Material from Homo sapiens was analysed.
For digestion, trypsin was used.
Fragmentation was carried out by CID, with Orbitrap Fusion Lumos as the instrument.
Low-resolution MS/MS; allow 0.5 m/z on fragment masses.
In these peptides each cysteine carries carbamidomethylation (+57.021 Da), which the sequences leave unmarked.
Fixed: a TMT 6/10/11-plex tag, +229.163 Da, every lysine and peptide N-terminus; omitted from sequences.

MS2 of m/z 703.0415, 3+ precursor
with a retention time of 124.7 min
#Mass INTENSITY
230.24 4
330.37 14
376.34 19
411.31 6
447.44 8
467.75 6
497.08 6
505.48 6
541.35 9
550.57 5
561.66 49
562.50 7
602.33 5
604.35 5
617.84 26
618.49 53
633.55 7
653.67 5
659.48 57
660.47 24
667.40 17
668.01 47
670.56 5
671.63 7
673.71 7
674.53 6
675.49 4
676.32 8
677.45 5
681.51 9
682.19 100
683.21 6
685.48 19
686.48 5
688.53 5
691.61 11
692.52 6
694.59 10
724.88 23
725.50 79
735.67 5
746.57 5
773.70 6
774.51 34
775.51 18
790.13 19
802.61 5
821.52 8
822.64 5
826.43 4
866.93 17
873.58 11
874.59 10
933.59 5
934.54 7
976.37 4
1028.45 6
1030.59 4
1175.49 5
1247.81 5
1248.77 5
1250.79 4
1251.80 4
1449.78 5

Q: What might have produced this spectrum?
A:
- SHYFEVEIVDPGEK (confidence 0.99)

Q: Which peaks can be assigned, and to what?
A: 330.37: y4 2+; 376.34: y1; 447.44: b5 2+; 497.08: b6 2+; 505.48: y2; 561.66: b7 2+; 617.84: b8 2+; 659.48: y4; 660.47: y4 iso1; 667.40: b9 2+; 724.88: b10 2+; 773.70: b11 2+; 774.51: y5; 775.51: y5 iso1; 873.58: y6

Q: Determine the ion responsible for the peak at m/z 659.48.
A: The signal at m/z 659.48 is annotated y4: the last 4 residues (PGEK), charge 1+.

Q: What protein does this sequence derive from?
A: SPRY domain-containing protein 3 (SPRYD3, Q8NCJ5), residues 258 to 271.